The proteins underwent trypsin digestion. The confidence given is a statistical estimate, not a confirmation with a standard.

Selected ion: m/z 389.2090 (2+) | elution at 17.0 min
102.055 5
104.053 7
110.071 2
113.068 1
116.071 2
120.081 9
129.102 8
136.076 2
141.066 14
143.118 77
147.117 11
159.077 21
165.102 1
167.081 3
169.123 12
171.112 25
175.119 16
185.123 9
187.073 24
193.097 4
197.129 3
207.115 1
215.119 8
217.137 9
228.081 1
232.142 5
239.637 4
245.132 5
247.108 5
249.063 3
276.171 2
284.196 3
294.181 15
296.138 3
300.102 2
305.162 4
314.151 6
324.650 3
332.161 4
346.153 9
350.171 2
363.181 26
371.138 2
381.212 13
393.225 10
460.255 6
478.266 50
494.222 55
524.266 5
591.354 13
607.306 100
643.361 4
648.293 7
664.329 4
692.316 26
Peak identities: 175.119 y1 | 232.142 y2 | 363.181 y3 | 494.222 y4 | 607.306 y5 | 171.112 b2 | 284.196 b3 | 346.153 y3-NH3 | 143.118 a2 | 217.137 internal-LM-CO | 245.132 internal-LM | 104.053 imm(M)
Proposed sequence: AVLMMGR (confidence 95%)
Modified residues: none; Calculated monoisotopic mass: 776.4037 Da; Neutral mass: 776.403 Da